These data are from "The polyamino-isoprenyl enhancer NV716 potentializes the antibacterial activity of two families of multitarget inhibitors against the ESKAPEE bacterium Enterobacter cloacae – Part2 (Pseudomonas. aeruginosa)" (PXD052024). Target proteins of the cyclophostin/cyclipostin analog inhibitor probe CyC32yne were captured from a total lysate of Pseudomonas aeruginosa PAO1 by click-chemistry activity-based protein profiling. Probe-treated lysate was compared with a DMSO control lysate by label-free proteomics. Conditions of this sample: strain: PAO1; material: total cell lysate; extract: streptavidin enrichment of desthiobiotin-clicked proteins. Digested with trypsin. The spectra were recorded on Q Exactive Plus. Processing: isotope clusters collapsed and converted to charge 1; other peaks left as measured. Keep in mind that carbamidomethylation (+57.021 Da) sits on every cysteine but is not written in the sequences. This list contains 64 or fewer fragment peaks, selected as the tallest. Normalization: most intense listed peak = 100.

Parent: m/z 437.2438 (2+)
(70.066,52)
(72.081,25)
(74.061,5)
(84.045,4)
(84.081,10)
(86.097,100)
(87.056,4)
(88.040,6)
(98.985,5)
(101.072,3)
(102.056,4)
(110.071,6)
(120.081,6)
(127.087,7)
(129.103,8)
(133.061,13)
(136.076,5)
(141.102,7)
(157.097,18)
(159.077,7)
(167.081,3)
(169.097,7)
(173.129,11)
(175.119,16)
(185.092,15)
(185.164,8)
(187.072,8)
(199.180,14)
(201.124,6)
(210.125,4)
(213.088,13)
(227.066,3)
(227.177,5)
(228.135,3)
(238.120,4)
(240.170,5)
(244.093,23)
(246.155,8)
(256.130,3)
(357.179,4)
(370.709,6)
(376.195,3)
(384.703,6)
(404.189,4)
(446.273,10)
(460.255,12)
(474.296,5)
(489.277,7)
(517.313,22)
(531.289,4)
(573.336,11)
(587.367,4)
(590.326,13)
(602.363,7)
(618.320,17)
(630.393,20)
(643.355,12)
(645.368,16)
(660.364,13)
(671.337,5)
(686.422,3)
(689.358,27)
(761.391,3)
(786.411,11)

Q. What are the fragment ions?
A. 74.061: immonium T, 84.045: immonium Q-NH3, 86.097: immonium L/I, 88.040: a1, 101.072: immonium Q, 175.119: y1, 227.066: b2-NH3, 244.093: b2, 357.179: b3, 446.273: y4, 517.313: y5, 630.393: y6

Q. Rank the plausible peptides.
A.
1. DQIAGITR: 0.90

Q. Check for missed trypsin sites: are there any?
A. None present.

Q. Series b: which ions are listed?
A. b2 and b3.